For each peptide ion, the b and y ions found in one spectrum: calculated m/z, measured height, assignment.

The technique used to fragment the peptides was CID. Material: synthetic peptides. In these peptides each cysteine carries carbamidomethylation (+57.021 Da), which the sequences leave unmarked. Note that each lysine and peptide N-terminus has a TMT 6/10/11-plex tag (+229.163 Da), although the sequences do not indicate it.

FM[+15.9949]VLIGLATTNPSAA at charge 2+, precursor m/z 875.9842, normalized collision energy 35
345.1768	41	y4
459.2198	31	y5
560.2675	7	y6
623.3424	7	b3
661.3151	34	y7
732.3522	41	y8
736.4265	17	b4
845.4363	14	y9
849.5106	69	b5
902.4578	24	y10
906.5320	10	b6
1015.5419	10	y11
1019.6161	76	b7
1090.6532	79	b8
1128.6259	3	y12
1191.7009	24	b9
1292.7485	59	b10
1406.7915	100	b11

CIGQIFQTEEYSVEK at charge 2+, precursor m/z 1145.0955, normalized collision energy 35
376.2757	27	y1
390.2009	32	b1
503.2849	20	b2
505.3183	32	y2
560.3064	22	b3
604.3867	15	y3
688.3650	100	b4
691.4188	35	y4
801.4490	76	b5
854.4821	49	y5
948.5175	52	b6
950.4987	2	y14^2
983.5247	39	y6
1076.5760	56	b7
1112.5673	36	y7
1177.6237	16	b8
1213.6150	61	y8
1306.6663	31	b9
1341.6736	29	y9
1435.7089	38	b10
1488.7419	92	y10
1598.7722	22	b11
1601.8260	28	y11
1685.8042	11	b12
1729.8846	7	y12
1784.8727	5	b13
1786.9060	34	y13
1899.9901	15	y14
1913.9153	21	b14

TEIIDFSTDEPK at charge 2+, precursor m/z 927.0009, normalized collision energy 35
331.2179	5	b1
376.2757	18	y1
460.2605	27	b2
473.3285	72	y2
573.3445	28	b3
584.2902	44	y8^2
602.3711	48	y3
686.4286	24	b4
717.3980	7	y4
801.4556	100	b5
818.4457	9	y5
905.4777	25	y6
948.5240	17	b6
1035.5560	11	b7
1052.5461	60	y7
1136.6036	3	b8
1167.5731	24	y8
1251.6306	86	b9
1280.6571	21	y9
1380.6732	48	b10
1393.7412	11	y10
1522.7838	5	y11